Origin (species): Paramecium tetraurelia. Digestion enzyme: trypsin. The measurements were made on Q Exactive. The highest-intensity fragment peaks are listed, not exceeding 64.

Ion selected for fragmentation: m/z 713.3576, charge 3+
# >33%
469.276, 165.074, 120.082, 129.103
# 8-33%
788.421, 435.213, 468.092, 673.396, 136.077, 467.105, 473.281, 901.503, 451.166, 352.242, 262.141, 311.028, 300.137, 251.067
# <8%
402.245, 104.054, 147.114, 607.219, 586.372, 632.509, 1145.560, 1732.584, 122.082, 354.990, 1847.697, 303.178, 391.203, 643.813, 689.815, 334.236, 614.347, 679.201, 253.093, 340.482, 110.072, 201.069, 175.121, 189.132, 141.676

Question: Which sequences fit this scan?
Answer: QASPCVLFFDELDSIAVQR
Confidence: very strong

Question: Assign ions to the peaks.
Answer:
120.082: F immonium
788.421: y7
673.396: y6
473.281: y4
901.503: y8
300.137: internal PCV
402.245: y3
586.372: y5
1145.560: y10
303.178: y2
175.121: y1

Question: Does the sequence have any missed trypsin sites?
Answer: No.

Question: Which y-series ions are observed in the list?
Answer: y1, y2, y3, y4, y5, y6, y7, y8 and y10.

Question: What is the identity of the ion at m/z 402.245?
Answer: m/z 402.245 is identified as y3, representing the last 3 residues (VQR), charge 1+.